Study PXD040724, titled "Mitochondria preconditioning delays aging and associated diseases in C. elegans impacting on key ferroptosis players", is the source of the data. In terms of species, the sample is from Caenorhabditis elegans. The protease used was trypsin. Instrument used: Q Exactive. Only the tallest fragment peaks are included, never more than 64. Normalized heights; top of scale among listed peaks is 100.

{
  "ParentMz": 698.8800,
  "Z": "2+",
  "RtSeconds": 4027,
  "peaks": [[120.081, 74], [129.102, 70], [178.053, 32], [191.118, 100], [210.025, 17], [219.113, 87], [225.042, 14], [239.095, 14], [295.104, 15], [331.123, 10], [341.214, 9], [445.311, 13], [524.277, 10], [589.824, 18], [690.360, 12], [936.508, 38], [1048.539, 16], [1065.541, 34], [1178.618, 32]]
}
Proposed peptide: AFIENDYVGIKK, 90%
Formula: C65H101N15O19
Calculated mass: 1395.7398 Da
Backbone bonds with an ion: 4 of 11
Protein match: NADH dehydrogenase [ubiquinone] 1 alpha subcomplex subunit 2 (ndua-2, Q9XWG2)
Taxon: Caenorhabditis elegans
Precursor neutral mass: 1395.745 Da
Order taken from the database: A1-F2, N5-V8, G9-K12
Ion assignments:
imm(F)	120.08
y1-H2O+	129.10
a2+	191.12
b2+	219.11
y4+	445.31
y9-H2O++	524.28
y10++	589.82
parent-NH3++	690.36
y8+	936.51
y9-NH3+	1048.54
y9+	1065.54
y10+	1178.62